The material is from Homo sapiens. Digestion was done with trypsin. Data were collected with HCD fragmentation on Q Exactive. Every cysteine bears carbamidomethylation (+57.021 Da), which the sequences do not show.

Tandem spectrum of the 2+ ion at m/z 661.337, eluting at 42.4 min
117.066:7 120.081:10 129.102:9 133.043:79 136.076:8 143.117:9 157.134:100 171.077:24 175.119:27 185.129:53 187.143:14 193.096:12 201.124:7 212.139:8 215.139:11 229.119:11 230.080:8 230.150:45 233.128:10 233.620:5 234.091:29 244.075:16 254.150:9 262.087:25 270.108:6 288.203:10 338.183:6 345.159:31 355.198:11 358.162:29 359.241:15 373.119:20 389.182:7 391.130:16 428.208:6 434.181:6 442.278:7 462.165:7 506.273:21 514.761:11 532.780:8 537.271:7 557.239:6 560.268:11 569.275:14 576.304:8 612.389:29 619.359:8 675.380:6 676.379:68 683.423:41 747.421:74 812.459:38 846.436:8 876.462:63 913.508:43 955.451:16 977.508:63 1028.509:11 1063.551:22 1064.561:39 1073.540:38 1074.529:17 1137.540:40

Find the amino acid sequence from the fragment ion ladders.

Precursor: m/z 661.337; charge: 2+; neutral mass: 1320.659 Da.

From the C-terminus, the y series, with water plus one proton (19.018) as its origin:
y1 175.119: +156.101 = R
y2 288.203: +113.084 = L/I
y3 359.241: +71.038 = A
y4 506.273: +147.032 = M(+15.99)
y5 619.359: +113.086 = L/I
y6 676.379: +57.020 = G
y7 747.421: +71.042 = A
y8 876.462: +129.041 = E
y9 977.508: +101.046 = T
y10 1137.540: +160.032 = C(+57.02)
What is left from the last y ion to MH+: 184.13 = perhaps A + L/I (order unknown)

b ions in order from the N-terminus, measured from a proton (1.007):
b2 185.129: +184.122 = perhaps A + L/I (order unknown)
b3 345.159: +160.030 = C(+57.02)

From these steps alone: <gap 184.122>CTEAGLM[+15.9949]ALR. L = Leu or Ile.

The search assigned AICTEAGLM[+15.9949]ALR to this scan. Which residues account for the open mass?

184.122 Da is AI, whose residues add up to 184.121.
The whole peptide comes to 1320.653 Da, against 1320.659 measured.

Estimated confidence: almost certain
Annotation:
  175.119 y1 +R
  288.203 y2 +L
  359.241 y3 +A
  506.273 y4 +M[+15.9949]
  619.359 y5 +L
  676.379 y6 +G
  747.421 y7 +A
  876.462 y8 +E
  977.508 y9 +T
  1137.540 y10 +C
  569.275 y10++
  185.129 b2 +AI
  345.159 b3 +C
  442.278 y4-CH4SO
  683.423 y7-CH4SO
  812.459 y8-CH4SO
  913.508 y9-CH4SO
  1073.540 y10-CH4SO
  537.271 y10-CH4SO++
  560.268 y10-H2O++
  557.239 b5-H2O
  157.134 a2
  234.091 internal CT-CO
  244.075 internal CT-H2O
  262.087 internal CT
  373.119 internal CTE-H2O
  391.130 internal CTE
  462.165 internal CTEA
  133.043 imm. C(cam)